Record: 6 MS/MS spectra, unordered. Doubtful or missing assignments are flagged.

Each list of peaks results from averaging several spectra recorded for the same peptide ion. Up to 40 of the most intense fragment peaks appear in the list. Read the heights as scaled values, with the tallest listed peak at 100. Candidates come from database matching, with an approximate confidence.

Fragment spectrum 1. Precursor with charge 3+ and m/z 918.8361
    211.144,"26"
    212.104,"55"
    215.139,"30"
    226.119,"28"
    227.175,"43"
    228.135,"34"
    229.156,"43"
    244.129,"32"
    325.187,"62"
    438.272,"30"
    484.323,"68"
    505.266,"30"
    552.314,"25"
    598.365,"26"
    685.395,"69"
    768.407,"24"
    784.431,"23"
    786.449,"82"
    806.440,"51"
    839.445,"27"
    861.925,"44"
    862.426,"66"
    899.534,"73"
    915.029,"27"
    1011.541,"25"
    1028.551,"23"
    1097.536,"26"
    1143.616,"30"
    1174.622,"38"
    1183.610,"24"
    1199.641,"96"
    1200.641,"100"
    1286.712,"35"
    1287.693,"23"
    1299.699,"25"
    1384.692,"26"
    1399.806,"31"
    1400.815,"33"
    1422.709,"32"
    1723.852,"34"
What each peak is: 768.407 [y7]; 839.445 [y8]; 1422.709 [y14]; 806.440 [y23³⁺]; 1200.641 [y23-NH3²⁺]
Interpretation: E(-18.01)LLPPVALLEKFPATENAANTVAHAR [0.60]; alternatively another sequence or form [0.40]

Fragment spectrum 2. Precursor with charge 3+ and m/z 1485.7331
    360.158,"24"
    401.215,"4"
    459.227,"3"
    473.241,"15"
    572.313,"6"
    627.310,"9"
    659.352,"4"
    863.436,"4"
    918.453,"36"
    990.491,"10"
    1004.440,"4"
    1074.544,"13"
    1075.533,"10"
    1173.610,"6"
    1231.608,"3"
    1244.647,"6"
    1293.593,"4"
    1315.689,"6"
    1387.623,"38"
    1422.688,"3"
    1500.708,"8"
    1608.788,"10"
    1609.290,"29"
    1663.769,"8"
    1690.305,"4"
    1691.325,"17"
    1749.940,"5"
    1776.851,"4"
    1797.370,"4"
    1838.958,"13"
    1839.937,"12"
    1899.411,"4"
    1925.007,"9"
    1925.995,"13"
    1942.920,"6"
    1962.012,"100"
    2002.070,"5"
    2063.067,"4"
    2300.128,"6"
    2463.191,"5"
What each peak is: 918.453 [y10]; 1074.544 [y12]; 1173.610 [y13]; 1244.647 [y14]; 1315.689 [y15]; 1925.007 [y21]; 1608.788 [y32²⁺]; 1690.305 [y33²⁺]; 360.158 [b3]; 473.241 [b4]; 572.313 [b5]; 659.352 [b6]; 863.436 [b8]; 1691.325 [b31²⁺]; 1075.533 [y12+i]; 1609.290 [y32²⁺+i]; 1925.995 [y21+i]
Interpretation: DMILVSGFNVYPNEIEDVVMQHPGVQEVAAVGVPSGSSGEAVK [0.90]

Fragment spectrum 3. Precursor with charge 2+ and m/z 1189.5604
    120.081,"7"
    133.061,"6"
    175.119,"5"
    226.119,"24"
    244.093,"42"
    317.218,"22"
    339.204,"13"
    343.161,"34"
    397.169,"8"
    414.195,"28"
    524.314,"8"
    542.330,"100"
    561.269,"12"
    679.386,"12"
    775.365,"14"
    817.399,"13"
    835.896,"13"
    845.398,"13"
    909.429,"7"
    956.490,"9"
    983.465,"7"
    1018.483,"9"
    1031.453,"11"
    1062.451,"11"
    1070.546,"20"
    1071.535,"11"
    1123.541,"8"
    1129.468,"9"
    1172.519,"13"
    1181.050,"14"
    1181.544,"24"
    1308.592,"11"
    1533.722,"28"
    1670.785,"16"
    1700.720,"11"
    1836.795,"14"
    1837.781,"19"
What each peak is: 317.218 [y3]; 542.330 [y5]; 679.386 [y6]; 956.490 [y8]; 1070.546 [y9]; 1533.722 [y13]; 1670.785 [y14]; 835.896 [y14²⁺]; 909.429 [y15²⁺]; 1018.483 [y17²⁺]; 244.093 [b2]; 343.161 [b3]; 414.195 [b4]; 561.269 [b5]; 845.398 [b7]; 1062.451 [b9]; 1308.592 [b11]; 1836.795 [b15]; 1031.453 [b17²⁺]; 1123.541 [y19-NH3²⁺]; 397.169 [b4-NH3]; 817.399 [a7]; 1181.050 [precursor-NH3²⁺]; 226.119 [internal PQ]; 339.204 [internal PQL]; 120.081 [imm F]; 1071.535 [y9+i]; 1181.544 [precursor-NH3²⁺+i]; 1837.781 [b15+i]
Interpretation: DQVAFFHGC(+57.02)FVNYNHPQLGK [0.99]

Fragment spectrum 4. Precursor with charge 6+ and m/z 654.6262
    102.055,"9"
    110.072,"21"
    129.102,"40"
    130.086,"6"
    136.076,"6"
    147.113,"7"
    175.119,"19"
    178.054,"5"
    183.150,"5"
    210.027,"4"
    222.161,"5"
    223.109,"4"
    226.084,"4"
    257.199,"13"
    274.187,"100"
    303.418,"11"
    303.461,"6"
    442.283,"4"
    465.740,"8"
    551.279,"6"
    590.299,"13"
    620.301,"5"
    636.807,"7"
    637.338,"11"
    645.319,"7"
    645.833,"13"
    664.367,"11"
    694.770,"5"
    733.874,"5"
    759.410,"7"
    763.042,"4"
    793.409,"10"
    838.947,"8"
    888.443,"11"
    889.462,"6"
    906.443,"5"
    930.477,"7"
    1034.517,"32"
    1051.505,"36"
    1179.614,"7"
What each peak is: 175.119 [y1]; 551.279 [y5]; 664.367 [y6]; 793.409 [y7]; 930.477 [y8]; 465.740 [y8²⁺]; 620.301 [y11²⁺]; 733.874 [y13²⁺]; 838.947 [y15²⁺]; 763.042 [y21³⁺]; 226.084 [b2-H2O]; 694.770 [b13-H2O²⁺]; 102.055 [a1]; 110.072 [imm H]
Interpretation: ENTGGNQHHNSDN(+0.98)ETGETADHPIKVN(+0.98)GHHEITSTSR [0.25]; alternatively ENTGGN(+0.98)QHHNSDNETGETADHPIKVN(+0.98)GHHEITSTSR [0.25]; alternatively ENTGGNQHHN(+0.98)SDNETGETADHPIKVN(+0.98)GHHEITSTSR [0.25]; alternatively EN(+0.98)TGGNQHHNSDNETGETADHPIKVN(+0.98)GHHEITSTSR [0.10]

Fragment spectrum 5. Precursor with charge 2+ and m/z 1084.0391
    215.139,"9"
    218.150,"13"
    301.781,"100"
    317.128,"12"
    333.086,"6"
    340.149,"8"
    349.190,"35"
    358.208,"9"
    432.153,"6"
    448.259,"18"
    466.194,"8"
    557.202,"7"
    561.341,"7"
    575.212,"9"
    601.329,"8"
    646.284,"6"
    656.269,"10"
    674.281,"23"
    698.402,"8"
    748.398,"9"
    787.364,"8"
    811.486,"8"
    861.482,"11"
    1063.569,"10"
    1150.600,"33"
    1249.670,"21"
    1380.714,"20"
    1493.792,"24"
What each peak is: 218.150 [y2]; 349.190 [y3]; 448.259 [y4]; 561.341 [y5]; 698.402 [y6]; 811.486 [y7]; 1063.569 [y9]; 1150.600 [y10]; 1249.670 [y11]; 1380.714 [y12]; 1493.792 [y13]; 575.212 [b5]; 674.281 [b6]; 787.364 [b7]; 340.149 [b3-H2O]; 557.202 [b5-H2O]; 656.269 [b6-H2O]; 215.139 [a2]; 646.284 [a6]; 317.128 [internal C(+57.02)GV]; 333.086 [internal DC(+57.02)G]; 432.153 [internal DC(+57.02)GV]
Interpretation: ELDC(+57.02)GVLMVSHDLHLVMAK [0.99]

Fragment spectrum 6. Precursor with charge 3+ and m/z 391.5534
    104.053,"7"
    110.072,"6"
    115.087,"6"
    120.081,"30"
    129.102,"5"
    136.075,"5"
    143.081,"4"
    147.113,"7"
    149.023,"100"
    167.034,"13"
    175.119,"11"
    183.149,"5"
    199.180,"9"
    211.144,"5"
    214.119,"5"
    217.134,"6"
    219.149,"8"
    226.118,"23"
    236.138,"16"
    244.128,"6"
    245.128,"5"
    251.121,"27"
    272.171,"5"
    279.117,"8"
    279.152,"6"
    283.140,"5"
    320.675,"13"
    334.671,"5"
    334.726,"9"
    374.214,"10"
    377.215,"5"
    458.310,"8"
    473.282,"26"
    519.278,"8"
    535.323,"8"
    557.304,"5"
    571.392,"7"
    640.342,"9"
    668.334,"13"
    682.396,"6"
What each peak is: 175.119 [y1]; 374.214 [y3]; 473.282 [y4]; 104.053 [imm M]
Interpretation: ELVNMIVAQR [0.90]

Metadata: Sample from Escherichia coli. The fragments were produced by HCD.